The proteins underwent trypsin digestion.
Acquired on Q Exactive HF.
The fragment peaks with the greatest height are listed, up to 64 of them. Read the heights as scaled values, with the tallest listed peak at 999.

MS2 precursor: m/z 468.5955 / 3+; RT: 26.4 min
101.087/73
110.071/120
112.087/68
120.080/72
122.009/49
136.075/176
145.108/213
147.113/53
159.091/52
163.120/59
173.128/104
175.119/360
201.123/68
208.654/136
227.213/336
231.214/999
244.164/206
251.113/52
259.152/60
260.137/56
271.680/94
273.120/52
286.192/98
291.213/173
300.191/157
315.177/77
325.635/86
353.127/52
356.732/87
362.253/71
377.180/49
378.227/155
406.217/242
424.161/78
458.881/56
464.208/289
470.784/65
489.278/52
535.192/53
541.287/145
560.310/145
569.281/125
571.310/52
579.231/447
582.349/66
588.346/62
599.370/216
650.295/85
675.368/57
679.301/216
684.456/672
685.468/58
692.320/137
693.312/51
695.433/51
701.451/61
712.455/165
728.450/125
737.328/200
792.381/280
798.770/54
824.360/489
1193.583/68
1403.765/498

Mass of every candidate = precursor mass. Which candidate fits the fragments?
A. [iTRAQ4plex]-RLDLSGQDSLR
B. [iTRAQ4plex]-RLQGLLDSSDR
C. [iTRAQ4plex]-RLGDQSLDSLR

B, [iTRAQ4plex]-RLQGLLDSSDR. Matched b and y ions per candidate: 1 for A, 11 for B and 1 for C.

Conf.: 0.99
Fragment annotation: Imm-R-NH3 112.087; cleaved tag 145.108; y1 175.119; b3 2+ 271.680; y2-NH3 273.120; b4 2+ 300.191; b5 2+ 356.732; y3 377.180; y4 464.208; b7 2+ 470.784; y5 579.231; b4-NH3 582.349; b4 599.370; y6 692.320; b5-NH3 695.433; b5 712.455; prec 1403.765